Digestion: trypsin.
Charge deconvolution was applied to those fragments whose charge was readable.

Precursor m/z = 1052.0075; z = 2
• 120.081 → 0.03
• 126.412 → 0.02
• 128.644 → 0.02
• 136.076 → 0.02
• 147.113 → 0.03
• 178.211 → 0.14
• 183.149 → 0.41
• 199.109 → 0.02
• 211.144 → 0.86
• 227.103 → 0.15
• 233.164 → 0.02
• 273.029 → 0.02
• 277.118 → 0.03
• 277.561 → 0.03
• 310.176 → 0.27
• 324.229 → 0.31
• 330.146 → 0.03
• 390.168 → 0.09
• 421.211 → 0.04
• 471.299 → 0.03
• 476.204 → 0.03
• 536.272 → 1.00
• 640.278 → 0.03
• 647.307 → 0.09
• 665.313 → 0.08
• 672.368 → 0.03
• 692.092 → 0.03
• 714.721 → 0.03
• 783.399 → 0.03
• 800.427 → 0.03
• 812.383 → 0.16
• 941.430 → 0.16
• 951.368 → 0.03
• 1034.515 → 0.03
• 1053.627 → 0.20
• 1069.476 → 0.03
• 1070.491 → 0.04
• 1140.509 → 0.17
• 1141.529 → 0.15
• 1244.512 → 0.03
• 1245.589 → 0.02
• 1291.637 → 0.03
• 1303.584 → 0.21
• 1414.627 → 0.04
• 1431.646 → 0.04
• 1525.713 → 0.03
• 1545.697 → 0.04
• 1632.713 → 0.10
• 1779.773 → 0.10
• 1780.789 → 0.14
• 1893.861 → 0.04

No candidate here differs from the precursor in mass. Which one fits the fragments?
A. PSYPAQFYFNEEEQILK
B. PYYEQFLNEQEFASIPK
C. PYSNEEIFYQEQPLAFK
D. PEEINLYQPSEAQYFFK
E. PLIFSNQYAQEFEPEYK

Option: E; peptide: PLIFSNQYAQEFEPEYK. The b and y ion matches total 1 for A, 2 for B, 1 for C, 2 for D and 20 for E.

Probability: 99%
Fragment ions:
imm(F) 120.081
imm(Y) 136.076
y1 147.113
a2 183.149
internal-EP-CO 199.109
b2 211.144
internal-EP 227.103
internal-EF 277.118
y2 310.176
b3 324.229
internal-PEY 390.168
y3-H2O 421.211
b4 471.299
y4 536.272
y5-H2O 647.307
y5 665.313
b6 672.368
b7-NH3 783.399
b7 800.427
y6 812.383
y7 941.430
b9 1034.515
y8 1069.476
y9 1140.509
b11 1291.637
y10 1303.584
y11-NH3 1414.627
y11 1431.646
y12 1545.697
y13 1632.713
y14 1779.773
y14 13C 1780.789